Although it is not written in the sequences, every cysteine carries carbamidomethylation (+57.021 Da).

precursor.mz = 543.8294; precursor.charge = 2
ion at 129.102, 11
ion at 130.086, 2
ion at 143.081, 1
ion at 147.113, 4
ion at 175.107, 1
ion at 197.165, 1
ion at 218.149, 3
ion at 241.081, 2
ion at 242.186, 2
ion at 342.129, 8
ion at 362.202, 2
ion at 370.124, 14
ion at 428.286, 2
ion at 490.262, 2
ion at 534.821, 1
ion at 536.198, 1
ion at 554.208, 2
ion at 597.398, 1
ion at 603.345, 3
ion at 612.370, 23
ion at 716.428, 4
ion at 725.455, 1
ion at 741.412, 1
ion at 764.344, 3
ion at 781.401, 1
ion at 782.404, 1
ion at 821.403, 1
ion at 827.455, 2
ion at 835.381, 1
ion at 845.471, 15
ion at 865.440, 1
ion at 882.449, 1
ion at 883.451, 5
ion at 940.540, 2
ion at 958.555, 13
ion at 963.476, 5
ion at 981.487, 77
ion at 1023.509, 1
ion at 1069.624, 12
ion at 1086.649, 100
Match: KLEIIQSQK (high, 99%)
Mods: none; Chemical formula: C48H87N13O15; Theoretical neutral mass: 1085.6445 Da; Explained intensity: 50%; Bonds covered: 7 of 8; Residues the ladder does not order: S7-Q8
Peak identities:
1086.649: prec
845.471: y7
958.555: y8
129.102: y1-H2O
147.113: y1
716.428: y6
603.345: y5
940.540: b8
362.202: y3
242.186: b2
490.262: y4
130.086: y1-NH3
827.455: y7-H2O
725.455: b6
534.821: prec-H2O^2
597.398: b5

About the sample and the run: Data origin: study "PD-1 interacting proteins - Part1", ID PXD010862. The sample analysed here came from Mus musculus. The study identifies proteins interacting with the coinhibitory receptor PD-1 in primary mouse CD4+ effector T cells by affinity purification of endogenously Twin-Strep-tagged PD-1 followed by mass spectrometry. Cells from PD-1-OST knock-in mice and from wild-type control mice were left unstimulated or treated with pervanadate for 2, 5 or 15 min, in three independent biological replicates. Short-term expanded CD4+ T cells were lysed in n-dodecyl-β-maltoside buffer. Affinity purification was on Strep-Tactin beads with D-biotin elution, then tryptic digestion. Analysis was on an Orbitrap Fusion Lumos using DDA HCD for the spectral library and SWATH-MS for quantification. Sample conditions: material: CD4+ effector T cells; extract: Strep-Tactin affinity purification of PD-1 complexes. The digesting enzyme was trypsin. The instrument used was Orbitrap Fusion Lumos. Charge deconvolution was applied to those fragments whose charge was readable.